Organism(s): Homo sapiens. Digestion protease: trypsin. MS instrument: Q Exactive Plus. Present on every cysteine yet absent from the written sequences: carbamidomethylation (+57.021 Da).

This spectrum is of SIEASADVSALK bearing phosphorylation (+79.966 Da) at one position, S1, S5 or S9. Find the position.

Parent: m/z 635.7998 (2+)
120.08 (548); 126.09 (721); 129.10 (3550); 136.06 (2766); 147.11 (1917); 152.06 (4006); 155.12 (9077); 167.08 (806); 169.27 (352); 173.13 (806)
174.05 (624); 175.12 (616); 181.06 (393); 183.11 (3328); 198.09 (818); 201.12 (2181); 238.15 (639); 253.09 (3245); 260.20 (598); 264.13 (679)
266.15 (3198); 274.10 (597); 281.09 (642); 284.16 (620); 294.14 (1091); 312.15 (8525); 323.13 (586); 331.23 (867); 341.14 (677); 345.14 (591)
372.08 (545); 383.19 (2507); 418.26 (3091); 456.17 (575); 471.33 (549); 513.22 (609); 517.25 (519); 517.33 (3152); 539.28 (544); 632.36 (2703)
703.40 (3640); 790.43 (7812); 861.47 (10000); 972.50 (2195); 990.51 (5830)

Putting the modification on S1 matches y8 at 790.43, y9 at 861.47 and y10 at 990.51; putting it on S5 does not. The signal assigned to y8 at 790.43, y9 at 861.47 and y10 at 990.51 is compatible with S1 and not with S9. So it is S1: S[+79.9663]IEASADVSALK.

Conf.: almost certain
Ion assignments: 129.10 = y1-H2O, 147.11 = y1, 183.11 = b2-H3PO4, 253.09 = a2, 260.20 = y2, 274.10 = int. SAD, 281.09 = b2, 312.15 = b3-H3PO4, 331.23 = y3, 345.14 = int. ASAD, 383.19 = b4-H3PO4, 418.26 = y4, 517.33 = y5, 632.36 = y6, 703.40 = y7, 790.43 = y8, 861.47 = y9, 972.50 = y10-H2O, 990.51 = y10